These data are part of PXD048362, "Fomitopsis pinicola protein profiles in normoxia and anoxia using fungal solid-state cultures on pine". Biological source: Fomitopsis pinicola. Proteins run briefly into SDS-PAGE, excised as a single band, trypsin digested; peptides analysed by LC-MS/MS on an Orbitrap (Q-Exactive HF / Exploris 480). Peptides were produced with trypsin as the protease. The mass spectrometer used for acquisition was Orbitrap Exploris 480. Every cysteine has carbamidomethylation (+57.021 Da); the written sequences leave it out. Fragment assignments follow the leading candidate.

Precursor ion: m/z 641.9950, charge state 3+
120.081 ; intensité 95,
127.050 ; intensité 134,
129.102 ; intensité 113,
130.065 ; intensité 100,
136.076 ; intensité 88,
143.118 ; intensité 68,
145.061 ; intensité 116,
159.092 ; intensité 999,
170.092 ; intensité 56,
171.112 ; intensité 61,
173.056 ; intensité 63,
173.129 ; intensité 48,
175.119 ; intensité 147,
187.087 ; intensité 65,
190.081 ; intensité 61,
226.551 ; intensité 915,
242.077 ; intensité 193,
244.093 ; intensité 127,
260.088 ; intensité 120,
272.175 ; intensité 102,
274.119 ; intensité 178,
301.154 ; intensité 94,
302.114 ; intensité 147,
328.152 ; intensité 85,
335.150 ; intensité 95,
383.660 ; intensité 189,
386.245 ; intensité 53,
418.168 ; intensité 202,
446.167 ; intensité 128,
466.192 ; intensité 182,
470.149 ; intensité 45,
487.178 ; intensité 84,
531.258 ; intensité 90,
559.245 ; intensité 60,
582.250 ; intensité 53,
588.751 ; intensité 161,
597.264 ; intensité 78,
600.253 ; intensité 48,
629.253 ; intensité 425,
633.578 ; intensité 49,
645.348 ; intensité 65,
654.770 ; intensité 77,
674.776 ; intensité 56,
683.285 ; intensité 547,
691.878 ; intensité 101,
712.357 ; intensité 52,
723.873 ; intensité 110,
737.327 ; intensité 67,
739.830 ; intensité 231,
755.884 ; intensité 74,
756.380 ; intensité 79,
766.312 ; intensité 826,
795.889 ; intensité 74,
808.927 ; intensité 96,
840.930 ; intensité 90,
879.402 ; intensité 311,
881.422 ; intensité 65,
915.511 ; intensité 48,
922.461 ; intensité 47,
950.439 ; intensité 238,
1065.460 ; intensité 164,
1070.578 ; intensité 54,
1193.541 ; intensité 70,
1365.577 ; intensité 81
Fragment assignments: [(127.05, "b2-H2O"), (145.06, "b2"), (129.10, "y1-H2O"), (723.87, "y13-CH4SO^2"), (808.93, "y15-CH4SO^2"), (335.15, "y5^2"), (301.15, "b4"), (840.93, "y15^2"), (756.38, "y13^2+i"), (755.88, "y13^2"), (712.36, "y12^2"), (922.46, "y7")]
Likeliest peptide: SGVGISAMSVLRPDLM[+15.9949]M[+15.9949]K
Reliability: likely
Could also be: SGVGISAM[+15.9949]SVLRPDLMM[+15.9949]K, long shot; SGVGISAM[+15.9949]SVLRPDLM[+15.9949]MK, long shot
Too few site-determining ions to place the modification firmly.
Measured neutral mass: 1922.963 Da
Apparently also in the isolation window: GSDWLGDQDAIHYMCR/3 at m/z 641.94, with y1 175.12, b3 260.09, b4 446.17, y3 466.19, y4 629.25, y5 766.31, y6 879.40, y7 950.44, y8 1065.46, y11 1365.58